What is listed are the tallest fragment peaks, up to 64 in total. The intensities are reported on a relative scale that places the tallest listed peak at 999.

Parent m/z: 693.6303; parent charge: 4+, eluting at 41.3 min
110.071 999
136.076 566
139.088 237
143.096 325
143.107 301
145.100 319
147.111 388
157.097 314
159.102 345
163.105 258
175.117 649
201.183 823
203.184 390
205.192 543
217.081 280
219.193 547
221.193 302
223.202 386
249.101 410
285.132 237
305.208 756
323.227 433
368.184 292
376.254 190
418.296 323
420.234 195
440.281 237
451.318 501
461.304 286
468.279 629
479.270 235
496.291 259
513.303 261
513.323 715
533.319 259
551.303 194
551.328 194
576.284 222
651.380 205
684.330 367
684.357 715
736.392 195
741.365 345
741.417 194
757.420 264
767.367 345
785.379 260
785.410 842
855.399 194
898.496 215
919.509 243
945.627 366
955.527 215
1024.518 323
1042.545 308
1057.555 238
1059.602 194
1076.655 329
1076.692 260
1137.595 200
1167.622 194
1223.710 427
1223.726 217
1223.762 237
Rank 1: [iTRAQ8plex]-YTDTLGSIQQHFMK[iTRAQ8plex]PLQR (confidence 99%)
Formula: C110[13C]14H199N33[15N]2O34S | Monoisotopic mass: 2770.5050 Da | Precursor error: -4.6 ppm | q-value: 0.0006 | Protein: Vav guanine nucleotide exchange factor 1 (VAV1, A0ABI8AQY7) | Residues: 210-227 | Protein's organism: Felis catus | Neutral mass: 2770.492 Da
Peak assignments:
175.117: y1+
513.323: y4+
945.627: y5+
1076.655: y6+
1223.726: y7+
468.279: b1+
684.357: b3+
785.410: b4+
898.496: b5+
955.527: b6+
1042.545: b7+
496.291: y4-NH3+
551.303: b2-H2O+
1024.518: b7-H2O+
1137.595: b8-H2O+
440.281: a1+
110.071: immonium H
136.076: immonium Y

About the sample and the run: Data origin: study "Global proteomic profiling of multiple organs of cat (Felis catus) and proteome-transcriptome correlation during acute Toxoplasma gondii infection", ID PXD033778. Taxonomy: Felis catus. The sample: time: 7 days post-infection. Protein cleavage by trypsin. Acquisition was done on TripleTOF 5600.